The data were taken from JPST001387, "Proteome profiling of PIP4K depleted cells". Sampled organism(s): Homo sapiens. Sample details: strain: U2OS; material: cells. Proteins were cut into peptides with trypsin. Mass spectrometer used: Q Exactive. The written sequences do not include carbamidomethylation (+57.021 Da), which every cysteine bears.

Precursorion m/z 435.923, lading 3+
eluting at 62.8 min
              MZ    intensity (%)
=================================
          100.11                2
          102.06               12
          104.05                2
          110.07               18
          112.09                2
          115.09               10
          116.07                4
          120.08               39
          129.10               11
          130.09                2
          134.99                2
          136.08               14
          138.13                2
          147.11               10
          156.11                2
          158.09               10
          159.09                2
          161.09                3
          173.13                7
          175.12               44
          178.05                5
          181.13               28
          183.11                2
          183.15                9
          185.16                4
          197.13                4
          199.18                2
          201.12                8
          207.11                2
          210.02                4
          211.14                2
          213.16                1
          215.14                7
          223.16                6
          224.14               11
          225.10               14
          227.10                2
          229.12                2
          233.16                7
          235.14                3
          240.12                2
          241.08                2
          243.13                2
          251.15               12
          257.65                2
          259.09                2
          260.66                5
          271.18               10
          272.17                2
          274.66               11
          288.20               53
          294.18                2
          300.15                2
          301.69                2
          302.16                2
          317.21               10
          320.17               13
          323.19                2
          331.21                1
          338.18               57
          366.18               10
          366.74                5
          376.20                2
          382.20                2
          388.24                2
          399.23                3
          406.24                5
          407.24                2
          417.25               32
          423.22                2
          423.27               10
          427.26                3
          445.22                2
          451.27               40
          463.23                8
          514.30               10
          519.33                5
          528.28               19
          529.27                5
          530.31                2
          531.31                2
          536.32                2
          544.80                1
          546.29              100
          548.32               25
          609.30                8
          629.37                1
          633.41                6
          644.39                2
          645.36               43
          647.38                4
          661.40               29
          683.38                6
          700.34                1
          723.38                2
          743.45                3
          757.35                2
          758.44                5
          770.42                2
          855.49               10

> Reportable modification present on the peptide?
None to report.

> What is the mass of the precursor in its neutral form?
1304.747 Da, obtained as 3 × (m/z − 1.00728).

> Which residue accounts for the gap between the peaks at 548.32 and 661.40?
Here the gap is 113.08, a match for leucine or isoleucine (L/I) with its residue mass of 113.08.

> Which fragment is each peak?
175.12,y1 +R
288.20,y2 +L
417.25,y3 +E
546.29,y4 +E
645.36,y5 +V
323.19,y5^2
758.44,y6 +L
855.49,y7 +P
201.12,b2 +IS
338.18,b3 +H
451.27,b4 +L
548.32,b5 +P
274.66,b5^2
661.40,b6 +L
331.21,b6^2
158.09,y1-17
271.18,y2-17
399.23,y3-18
528.28,y4-18
183.11,b2-18
320.17,b3-18
530.31,b5-18
173.13,a2
423.27,a4
633.41,a6
183.15,internal LP-28
185.16,internal LV-28
211.14,internal LP
213.16,internal LV
215.14,internal EL-28
223.16,internal HL-28
225.10,internal SH
229.12,internal VE
241.08,internal EE-18
243.13,internal EL
251.15,internal HL
259.09,internal EE
102.06,immonium E
110.07,immonium H
112.09,immonium R-17

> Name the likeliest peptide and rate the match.
ISHLPLVEELR - 99%

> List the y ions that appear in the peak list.
y1, y2, y3, y4, y5, y6 and y7.

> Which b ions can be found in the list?
b2, b3, b4, b5 and b6.

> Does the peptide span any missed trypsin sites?
The peptide contains none.